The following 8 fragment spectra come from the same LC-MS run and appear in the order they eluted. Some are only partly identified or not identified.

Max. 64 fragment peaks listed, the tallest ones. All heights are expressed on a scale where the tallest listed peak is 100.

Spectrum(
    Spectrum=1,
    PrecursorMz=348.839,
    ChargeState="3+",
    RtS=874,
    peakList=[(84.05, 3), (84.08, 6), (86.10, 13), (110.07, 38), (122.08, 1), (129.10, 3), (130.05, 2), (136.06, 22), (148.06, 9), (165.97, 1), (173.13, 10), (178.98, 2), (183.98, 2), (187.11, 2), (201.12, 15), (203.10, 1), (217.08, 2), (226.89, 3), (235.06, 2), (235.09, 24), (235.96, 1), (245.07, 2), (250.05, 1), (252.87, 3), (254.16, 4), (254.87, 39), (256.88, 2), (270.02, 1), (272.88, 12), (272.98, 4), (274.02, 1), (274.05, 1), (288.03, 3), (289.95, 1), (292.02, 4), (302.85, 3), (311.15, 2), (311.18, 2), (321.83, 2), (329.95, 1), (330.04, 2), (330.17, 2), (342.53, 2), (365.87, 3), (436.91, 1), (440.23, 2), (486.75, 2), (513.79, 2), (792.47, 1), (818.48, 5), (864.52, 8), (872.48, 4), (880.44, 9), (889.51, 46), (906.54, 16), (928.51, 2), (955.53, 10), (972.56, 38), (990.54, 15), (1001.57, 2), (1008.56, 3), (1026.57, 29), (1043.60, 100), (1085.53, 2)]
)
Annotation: -
Potential peptides: not identified

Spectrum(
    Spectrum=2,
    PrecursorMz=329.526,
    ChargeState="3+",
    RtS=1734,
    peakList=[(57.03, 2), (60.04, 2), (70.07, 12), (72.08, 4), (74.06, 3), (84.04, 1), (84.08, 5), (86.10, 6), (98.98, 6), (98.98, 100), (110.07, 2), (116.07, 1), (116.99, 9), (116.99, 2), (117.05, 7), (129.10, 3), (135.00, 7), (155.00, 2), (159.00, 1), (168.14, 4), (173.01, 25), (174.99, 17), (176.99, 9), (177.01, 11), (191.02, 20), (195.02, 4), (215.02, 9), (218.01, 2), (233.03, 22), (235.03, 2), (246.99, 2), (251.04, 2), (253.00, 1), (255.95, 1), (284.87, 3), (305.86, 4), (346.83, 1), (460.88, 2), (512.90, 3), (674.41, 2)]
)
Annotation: -
Potential peptides: unknown

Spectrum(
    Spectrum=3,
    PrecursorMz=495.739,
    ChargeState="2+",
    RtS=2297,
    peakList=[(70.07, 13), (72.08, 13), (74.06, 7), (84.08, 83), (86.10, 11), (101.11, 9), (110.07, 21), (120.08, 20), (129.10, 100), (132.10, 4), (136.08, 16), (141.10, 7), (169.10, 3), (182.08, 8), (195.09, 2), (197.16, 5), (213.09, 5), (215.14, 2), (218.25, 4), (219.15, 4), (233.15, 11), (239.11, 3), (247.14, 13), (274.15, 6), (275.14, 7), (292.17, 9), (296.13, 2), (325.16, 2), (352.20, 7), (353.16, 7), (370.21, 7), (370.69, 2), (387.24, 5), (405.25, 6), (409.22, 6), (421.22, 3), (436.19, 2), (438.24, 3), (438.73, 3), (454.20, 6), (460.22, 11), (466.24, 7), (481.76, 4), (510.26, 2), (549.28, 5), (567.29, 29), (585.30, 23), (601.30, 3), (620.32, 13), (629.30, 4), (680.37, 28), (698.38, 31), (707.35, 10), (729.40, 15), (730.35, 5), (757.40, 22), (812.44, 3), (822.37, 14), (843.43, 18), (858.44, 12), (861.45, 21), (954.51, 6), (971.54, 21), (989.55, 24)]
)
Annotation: 120.08 (Imm-F); 822.37 (y7); 620.32 (y5); 70.07 (Imm-P); 460.22 (y8 2+); 707.35 (y6); 141.10 (a2); 409.22 (y3); 169.10 (b2)
Potential peptides:
#1 APDSPNRSF, probability 80%
#2 something unlisted, probability 20%

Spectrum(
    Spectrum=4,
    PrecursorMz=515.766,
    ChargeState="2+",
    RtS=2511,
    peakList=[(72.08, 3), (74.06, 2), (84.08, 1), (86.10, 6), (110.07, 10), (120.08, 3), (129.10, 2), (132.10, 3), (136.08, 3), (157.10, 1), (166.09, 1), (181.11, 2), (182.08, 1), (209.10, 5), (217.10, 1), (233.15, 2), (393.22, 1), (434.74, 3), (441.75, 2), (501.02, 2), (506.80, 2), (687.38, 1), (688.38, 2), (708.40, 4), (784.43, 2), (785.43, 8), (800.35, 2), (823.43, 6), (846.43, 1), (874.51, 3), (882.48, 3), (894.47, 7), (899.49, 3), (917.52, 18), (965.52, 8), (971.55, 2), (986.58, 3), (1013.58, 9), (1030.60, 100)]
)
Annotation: -
Potential peptides: unassigned

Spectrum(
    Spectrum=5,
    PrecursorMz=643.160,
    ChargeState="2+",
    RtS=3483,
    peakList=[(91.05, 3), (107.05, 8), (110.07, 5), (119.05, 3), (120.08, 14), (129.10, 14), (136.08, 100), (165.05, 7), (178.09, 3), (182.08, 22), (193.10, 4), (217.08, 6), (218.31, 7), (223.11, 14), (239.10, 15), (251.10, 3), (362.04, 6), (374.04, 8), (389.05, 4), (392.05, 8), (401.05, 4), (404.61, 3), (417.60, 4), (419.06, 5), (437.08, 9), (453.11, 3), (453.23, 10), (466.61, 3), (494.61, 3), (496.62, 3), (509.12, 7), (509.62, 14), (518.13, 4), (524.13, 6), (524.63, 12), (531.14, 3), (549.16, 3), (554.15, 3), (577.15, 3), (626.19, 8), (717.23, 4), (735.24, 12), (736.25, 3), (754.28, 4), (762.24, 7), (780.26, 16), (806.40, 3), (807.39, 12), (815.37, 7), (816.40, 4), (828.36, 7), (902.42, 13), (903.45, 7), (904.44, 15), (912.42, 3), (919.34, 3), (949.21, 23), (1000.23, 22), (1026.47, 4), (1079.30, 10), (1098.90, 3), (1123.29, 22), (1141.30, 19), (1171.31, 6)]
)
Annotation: -
Potential peptides: unassigned

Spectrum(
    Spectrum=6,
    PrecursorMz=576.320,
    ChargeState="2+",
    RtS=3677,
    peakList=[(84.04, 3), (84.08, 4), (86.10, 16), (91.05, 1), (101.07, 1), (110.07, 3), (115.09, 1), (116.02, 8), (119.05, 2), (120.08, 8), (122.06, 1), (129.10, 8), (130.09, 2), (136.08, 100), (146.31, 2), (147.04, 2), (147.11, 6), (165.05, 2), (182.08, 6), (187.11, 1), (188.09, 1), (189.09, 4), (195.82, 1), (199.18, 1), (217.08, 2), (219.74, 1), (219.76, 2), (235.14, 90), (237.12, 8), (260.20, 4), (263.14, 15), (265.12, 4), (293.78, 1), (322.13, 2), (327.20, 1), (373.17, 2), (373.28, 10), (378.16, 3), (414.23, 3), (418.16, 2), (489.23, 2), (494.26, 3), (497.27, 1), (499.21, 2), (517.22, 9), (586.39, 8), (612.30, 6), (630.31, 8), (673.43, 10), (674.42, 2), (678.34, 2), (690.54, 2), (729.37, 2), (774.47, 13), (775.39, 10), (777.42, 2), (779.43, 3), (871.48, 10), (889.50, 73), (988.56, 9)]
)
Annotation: 136.08 (Imm-Y); 235.14 (a2); 889.50 (y8); 86.10 (Imm-L/I); 263.14 (b2); 774.47 (y7); 871.48 (y8-H2O); 673.43 (y6); 988.56 (y9); 129.10 (y1-H2O); 147.11 (y1); 84.08 (Imm-K-NH3); 189.09 (int DT-CO); 494.26 (b9-H2O 2+); 378.16 (b3); 777.42 (b7); 217.08 (int DT); 373.17 (int VDTG); 130.09 (y1-NH3)
Potential peptides:
#1 YVDTGKLIDK, probability 95%
Calculated mass: 1150.6234 Da
Bond coverage: 6 of 9

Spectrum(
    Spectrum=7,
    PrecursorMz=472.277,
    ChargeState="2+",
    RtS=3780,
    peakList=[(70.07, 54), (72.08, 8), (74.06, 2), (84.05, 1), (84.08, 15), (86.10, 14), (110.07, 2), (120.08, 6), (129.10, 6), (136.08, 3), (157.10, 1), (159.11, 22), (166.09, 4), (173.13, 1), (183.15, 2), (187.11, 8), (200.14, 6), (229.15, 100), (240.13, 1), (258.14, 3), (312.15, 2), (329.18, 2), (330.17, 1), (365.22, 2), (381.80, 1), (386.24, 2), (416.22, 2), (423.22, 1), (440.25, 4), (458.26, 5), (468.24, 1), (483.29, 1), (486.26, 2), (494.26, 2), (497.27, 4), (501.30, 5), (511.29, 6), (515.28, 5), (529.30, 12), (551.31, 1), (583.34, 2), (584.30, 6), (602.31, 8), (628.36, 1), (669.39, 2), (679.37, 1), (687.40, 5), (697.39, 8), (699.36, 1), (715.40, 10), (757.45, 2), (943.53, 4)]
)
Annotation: 229.15 (y2); 70.07 (Imm-P); 159.11 (a2); 84.08 (Imm-K-NH3); 86.10 (Imm-L/I); 715.40 (b7); 697.39 (b7-H2O); 602.31 (b6); 72.08 (Imm-V); 187.11 (b2); 584.30 (b6-H2O); 200.14 (int AK); 458.26 (int KESI); 515.28 (b5); 687.40 (a7); 497.27 (b5-H2O); 258.14 (b3); 312.15 (int ESI-H2O); 386.24 (b4); 329.18 (int AKE); 757.45 (y7); 416.22 (int AKES); 84.05 (Imm-E-H2O); 330.17 (int ESI); 240.13 (b3-H2O)
Potential peptides:
#1 SVAKESIPL, probability 60%
#2 KEISGSLIP, probability 30%

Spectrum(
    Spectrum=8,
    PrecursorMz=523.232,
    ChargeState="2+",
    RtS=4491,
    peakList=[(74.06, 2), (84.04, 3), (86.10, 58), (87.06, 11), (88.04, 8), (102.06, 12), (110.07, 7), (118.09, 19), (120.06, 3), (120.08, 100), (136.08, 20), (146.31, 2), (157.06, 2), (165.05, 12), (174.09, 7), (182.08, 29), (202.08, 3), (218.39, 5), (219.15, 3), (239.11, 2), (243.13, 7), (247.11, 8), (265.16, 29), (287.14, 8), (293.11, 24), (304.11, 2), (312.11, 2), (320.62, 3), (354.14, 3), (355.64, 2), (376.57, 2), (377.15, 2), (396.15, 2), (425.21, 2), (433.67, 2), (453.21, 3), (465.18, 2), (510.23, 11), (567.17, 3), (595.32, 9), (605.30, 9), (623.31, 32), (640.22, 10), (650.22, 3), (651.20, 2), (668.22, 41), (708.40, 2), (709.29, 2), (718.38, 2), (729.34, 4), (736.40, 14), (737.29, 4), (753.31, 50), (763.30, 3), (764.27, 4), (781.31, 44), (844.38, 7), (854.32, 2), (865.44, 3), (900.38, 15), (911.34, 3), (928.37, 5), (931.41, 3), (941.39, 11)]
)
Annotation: -
Potential peptides: no peptide assigned
A peptide near this m/z would explain some peaks: HTDVGLLEY (2+, m/z 523.76): 182.08 (y1); 239.11 (b2); 354.14 (b3); 510.23 (b5); 623.31 (b6); 736.40 (b7); 865.44 (b8)

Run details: Source organism: Homo sapiens. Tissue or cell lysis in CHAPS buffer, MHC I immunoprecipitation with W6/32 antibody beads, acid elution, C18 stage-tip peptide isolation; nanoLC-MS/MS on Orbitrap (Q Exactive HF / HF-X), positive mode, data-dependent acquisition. Experimental condition: extract: MHC class I immunoprecipitated peptides. Measurement was carried out with no protease digestion.